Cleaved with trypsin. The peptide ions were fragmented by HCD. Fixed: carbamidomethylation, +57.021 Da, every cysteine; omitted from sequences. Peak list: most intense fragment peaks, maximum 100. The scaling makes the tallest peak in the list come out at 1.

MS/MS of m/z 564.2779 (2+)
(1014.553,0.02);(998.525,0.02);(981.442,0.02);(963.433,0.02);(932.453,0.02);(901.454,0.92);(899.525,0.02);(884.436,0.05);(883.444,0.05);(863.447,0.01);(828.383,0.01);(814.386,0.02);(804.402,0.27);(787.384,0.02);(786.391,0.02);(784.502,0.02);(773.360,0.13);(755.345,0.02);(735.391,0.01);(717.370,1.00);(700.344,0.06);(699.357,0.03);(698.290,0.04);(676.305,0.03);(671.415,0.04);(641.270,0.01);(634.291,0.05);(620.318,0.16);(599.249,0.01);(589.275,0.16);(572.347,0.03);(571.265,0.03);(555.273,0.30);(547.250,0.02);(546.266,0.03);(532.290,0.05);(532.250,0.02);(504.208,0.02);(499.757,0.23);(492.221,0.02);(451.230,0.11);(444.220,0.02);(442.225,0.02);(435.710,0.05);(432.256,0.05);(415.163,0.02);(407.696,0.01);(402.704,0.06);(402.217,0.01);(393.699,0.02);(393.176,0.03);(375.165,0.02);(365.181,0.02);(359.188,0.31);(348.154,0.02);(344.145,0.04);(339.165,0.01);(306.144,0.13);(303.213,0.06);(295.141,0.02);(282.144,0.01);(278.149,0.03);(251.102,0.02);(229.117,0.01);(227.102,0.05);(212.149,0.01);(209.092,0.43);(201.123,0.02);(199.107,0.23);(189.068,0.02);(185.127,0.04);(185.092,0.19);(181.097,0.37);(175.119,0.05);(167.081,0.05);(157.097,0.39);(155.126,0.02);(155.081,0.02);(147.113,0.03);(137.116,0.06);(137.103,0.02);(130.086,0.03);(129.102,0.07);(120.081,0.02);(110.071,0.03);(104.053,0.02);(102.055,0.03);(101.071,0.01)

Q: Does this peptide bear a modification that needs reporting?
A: The answer is no.

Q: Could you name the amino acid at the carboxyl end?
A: K, that is, lysine.

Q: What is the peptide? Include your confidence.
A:
#1 EPPSPGMERK | 99%

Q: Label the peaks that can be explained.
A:
- a1, 102.055
- M immonium, 104.053
- y1-H2O, 129.102
- y1-NH3, 130.086
- y1, 147.113
- internal PG, 155.081
- internal PS-CO, 157.097
- internal PS-H2O, 167.081
- internal PS, 185.092
- internal GM, 189.068
- a2, 199.107
- b2-H2O, 209.092
- b2, 227.102
- internal PPS, 282.144
- y2, 303.213
- b3-H2O, 306.144
- internal PSPG, 339.165
- y6²⁺, 359.188
- b4-H2O, 393.176
- y7-H2O²⁺, 393.699
- y7²⁺, 402.704
- internal PGME, 415.163
- y3, 432.256
- y8-H2O²⁺, 442.225
- y8²⁺, 451.230
- y9²⁺, 499.757
- y4-NH3, 546.266
- b6-H2O, 547.250
- parent-H2O²⁺, 555.273
- internal PGMER, 571.265
- internal PSPGME, 599.249
- y5, 620.318
- y6-H2O, 699.357
- y6-NH3, 700.344
- y6, 717.370
- y7-H2O, 786.391
- y7, 804.402
- y8-H2O, 883.444
- y8, 901.454
- b9-H2O, 963.433
- b9, 981.442